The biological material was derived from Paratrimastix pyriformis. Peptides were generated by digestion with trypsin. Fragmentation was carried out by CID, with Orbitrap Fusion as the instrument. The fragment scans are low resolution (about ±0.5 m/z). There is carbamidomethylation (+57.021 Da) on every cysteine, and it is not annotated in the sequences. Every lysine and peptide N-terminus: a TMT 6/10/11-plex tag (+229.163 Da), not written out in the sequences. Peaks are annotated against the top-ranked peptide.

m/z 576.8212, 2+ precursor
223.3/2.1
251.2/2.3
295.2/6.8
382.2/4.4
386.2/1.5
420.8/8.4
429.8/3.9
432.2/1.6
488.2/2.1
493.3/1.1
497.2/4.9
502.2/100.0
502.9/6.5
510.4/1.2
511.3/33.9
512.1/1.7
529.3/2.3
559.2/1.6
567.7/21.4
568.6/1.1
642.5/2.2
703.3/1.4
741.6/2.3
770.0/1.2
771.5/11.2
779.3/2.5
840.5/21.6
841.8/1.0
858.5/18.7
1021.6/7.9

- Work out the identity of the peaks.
  295.2 is y2; 382.2 is y3; 511.3 is y4; 529.3 is b3; 642.5 is b4; 771.5 is b5; 858.5 is b6; 1021.6 is b7; 493.3 is y4-H2O; 840.5 is b6-H2O; 567.7 is precursor-H2O^2+; 512.1 is y4 isotope

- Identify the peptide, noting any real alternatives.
  GIELESYL - almost certain, 99%